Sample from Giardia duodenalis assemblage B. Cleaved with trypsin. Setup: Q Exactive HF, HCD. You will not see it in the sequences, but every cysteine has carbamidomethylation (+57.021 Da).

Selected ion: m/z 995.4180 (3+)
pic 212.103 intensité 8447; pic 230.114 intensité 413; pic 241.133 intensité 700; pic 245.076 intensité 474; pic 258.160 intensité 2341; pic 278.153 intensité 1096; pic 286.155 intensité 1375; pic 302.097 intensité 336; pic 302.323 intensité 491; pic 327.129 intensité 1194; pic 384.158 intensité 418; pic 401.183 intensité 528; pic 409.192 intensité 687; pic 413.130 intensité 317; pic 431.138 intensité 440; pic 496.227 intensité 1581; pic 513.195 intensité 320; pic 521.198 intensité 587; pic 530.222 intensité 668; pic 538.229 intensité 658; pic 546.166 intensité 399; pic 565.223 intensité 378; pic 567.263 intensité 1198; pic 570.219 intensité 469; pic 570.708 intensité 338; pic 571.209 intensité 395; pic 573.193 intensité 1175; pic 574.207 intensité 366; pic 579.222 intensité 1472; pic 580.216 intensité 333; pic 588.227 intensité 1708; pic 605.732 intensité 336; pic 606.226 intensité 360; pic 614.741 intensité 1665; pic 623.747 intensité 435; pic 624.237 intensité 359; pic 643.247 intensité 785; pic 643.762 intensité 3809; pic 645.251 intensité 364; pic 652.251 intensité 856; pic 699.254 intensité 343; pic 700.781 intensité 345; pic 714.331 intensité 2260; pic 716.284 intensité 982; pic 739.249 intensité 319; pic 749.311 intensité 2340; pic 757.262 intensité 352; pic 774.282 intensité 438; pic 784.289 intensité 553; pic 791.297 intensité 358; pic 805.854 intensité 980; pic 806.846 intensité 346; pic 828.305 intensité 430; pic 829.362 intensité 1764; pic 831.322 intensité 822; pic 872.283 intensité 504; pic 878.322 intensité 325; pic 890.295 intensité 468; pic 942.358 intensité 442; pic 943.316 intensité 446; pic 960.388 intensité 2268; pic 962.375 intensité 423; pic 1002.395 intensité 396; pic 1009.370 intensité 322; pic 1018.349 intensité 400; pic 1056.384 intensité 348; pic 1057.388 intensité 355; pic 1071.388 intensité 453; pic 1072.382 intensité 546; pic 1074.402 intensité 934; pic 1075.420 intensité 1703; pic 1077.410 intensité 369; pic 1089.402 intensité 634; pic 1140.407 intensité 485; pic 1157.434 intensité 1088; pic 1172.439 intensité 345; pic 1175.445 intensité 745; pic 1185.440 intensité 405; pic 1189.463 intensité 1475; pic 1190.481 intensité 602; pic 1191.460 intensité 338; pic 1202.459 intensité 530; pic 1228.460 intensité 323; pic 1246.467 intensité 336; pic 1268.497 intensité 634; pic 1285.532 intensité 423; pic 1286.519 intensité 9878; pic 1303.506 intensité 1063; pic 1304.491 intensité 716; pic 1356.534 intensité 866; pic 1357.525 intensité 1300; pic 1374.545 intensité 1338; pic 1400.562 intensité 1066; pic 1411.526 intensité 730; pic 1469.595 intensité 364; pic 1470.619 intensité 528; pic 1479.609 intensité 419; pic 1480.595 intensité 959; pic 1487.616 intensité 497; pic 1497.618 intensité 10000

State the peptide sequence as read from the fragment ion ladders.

The precursor at m/z 995.4180, charge 3+, has a neutral mass of 2983.232 Da.

y ions, from the C-terminus, starting at water plus a proton (19.018):
y2 278.153: +259.135 = a gap (could be K + M, in either order)
y3 409.192: +131.039 = M
y4 496.227: +87.035 = S
y5 567.263: +71.036 = A
y6 714.331: +147.068 = F
y7 829.362: +115.031 = D
y8 960.388: +131.026 = M
y9 1075.420: +115.032 = D
y10 1189.463: +114.043 = N
y11 1286.519: +97.056 = P
y12 1400.562: +114.043 = N
y13 1497.618: +97.056 = P
Last y -> MH+ (whole peptide): 1486.62 = residues left unassigned

b-ion ladder, read starting at the N-terminus, from a single proton (1.007):
b2 286.155: +285.148 = a gap (could be E + R, or V + W, in either order)
b3 401.183: +115.028 = D
b4 530.222: +129.039 = E
b(n) 716.284: +186.062 = a gap (could be W, or A + D, or E + G, in either order)
b(n) 831.322: +115.038 = D
b(n) 1074.402: +243.080 = a gap (could be D + Q, or E + N, in either order)
b(n) 1175.445: +101.043 = T
b(n) 1246.467: +71.022 = A
b(n) 1303.506: +57.039 = G
b(n) 1374.545: +71.039 = A
b(n) 1487.616: +113.071 = L/I

Combined: {285.148}DE{186.062}D{243.080}TAGALPNPNDMDFASM{259.135}. These steps give only the mass of each gap. Read L as L or I.

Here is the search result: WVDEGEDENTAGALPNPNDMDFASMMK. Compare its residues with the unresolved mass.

WV weighs 285.148, for the gap of 285.148.
GE weighs 186.064, for the gap of 186.062.
EN weighs 243.086, for the gap of 243.080.
MK weighs 259.135, for the gap of 259.135.
The whole peptide comes to 2983.231 Da, against 2983.232 measured.

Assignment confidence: secure
Assignments: 1497.618 y13; 1286.519 y11; 212.103 int. PN; 643.762 y11^2; 258.160 a2; 749.311 y13^2; 960.388 y8; 714.331 y6; 829.362 y7; 1075.420 y9; 496.227 y4; 1189.463 y10; 286.155 b2; 1374.545 b13; 1357.525 b13-NH3; 567.263 y5; 327.129 int. PND; 573.193 int. PNDMD; 278.153 y2; 1157.434 b10-H2O; 1400.562 y12; 1303.506 b12; 716.284 b6; 805.854 y14^2; 1480.595 y13-NH3; 1074.402 b9; 1356.534 b13-H2O; 831.322 b7; 1175.445 b10; 409.192 y3; 530.222 b4; 538.229 int. PNPND; 1268.497 y11-H2O; 1190.481 y22-H2O^2; 401.183 b3; 1470.619 b14-NH3; 1487.616 b14; 245.076 int. DE; 942.358 b8-H2O; 431.138 int. DEGE; 1479.609 y13-H2O; 230.114 int. TAG; 1469.595 b14-H2O; 1057.388 b9-NH3; 1056.384 b9-H2O; 700.781 y12^2; 1172.439 y10-NH3; 302.097 int. DEG; 1246.467 b11; 1228.460 b11-H2O